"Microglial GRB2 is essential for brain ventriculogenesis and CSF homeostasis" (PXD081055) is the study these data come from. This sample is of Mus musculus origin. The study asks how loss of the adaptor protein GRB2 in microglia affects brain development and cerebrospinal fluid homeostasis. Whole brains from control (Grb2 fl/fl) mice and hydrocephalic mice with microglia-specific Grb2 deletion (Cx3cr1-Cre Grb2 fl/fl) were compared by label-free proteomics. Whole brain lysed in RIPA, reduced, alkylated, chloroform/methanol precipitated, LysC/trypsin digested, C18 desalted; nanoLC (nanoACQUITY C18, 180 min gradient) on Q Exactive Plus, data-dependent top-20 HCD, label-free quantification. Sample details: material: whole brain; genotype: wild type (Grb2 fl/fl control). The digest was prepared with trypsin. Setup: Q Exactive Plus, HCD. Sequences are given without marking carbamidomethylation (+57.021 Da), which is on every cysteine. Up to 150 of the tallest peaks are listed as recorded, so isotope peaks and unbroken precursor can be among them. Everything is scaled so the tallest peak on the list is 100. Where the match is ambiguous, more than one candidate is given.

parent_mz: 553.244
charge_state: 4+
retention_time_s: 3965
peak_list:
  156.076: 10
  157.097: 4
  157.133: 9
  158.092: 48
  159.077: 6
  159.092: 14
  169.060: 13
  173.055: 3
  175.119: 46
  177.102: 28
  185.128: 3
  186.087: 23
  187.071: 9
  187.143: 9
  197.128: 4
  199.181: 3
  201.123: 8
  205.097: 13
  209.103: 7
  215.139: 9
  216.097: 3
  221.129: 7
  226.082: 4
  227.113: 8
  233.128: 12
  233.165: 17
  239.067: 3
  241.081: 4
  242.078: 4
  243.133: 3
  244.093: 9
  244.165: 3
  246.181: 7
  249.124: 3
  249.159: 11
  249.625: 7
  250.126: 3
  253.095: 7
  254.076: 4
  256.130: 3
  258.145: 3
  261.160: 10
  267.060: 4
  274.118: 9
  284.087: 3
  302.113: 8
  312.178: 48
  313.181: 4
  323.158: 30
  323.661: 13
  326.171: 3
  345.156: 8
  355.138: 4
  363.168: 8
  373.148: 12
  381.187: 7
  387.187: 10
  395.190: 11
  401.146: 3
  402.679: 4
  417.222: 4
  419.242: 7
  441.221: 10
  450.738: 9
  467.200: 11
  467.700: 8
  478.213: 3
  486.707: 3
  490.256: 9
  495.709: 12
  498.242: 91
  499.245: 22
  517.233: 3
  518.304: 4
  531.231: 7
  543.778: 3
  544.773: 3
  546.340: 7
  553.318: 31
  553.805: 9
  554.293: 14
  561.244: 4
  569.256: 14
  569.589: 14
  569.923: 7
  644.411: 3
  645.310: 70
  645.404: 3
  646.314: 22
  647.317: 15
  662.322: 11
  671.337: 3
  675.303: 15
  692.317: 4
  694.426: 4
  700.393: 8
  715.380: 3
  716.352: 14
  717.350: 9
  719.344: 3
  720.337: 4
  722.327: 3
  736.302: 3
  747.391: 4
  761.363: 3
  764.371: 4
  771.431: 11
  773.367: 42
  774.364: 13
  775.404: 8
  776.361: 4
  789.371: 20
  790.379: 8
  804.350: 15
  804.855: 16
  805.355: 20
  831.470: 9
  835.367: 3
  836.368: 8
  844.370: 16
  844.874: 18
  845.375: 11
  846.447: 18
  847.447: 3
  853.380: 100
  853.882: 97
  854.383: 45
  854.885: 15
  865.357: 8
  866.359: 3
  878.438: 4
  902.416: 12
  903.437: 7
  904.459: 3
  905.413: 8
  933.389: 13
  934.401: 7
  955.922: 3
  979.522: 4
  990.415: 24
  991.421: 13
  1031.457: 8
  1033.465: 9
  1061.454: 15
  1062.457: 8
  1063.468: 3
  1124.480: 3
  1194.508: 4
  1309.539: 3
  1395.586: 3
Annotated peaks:
y1 +R: 175.119
y2 +H: 312.178
y3 +E: 441.221
y4 +G: 498.242
y4^2: 249.625
y5 +F: 645.310
y5^2: 323.158
y6 +A: 716.352
y7 +G: 773.367
y7^2: 387.187
y8 +E: 902.416
y9 +E: 1031.457
y14^2: 853.380
y14^3: 569.256
y16^4 +GF: 478.213
b2 +NA: 186.087
y14-H2O^2: 844.370
y14-NH3^2: 844.874
b2-NH3: 169.060
b3-NH3: 284.087
a2: 158.092
int AN(+0.98)-CO: 159.077
int N(+0.98)G: 173.055
int GF-CO: 177.102
int AN(+0.98): 187.071
int GF: 205.097
int AN(+0.98)G: 244.093
int PYR: 417.222
int PYREEE: 804.350
y4^2+i: 250.126
y2+i: 313.181
y5^2+i: 323.661
y4+i: 499.245
y14^3+i: 569.589
y14^3+2i: 569.923
y5+i: 646.314
y5+2i: 647.317
y6+i: 717.350
y7+i: 774.364
y14-NH3^2+i: 845.375
y14^2+i: 853.882
y14^2+2i: 854.383
y14^2+3i: 854.885
Top hit: NAN(+0.98)GFPYREEEEGAFGEHR
Probability: 0.85
Close rivals: N(+0.98)ANGFPYREEEEGAFGEHR (0.05)
These differ only in where the modification sits.
Elemental formula: C95H132N28O34; Bond coverage: 12 of 18; Protein match: Microtubule-associated protein 2 (Map2, P20357); Residues: 44-62; Protein's organism: Mus musculus; Precursor neutral mass: 2208.947 Da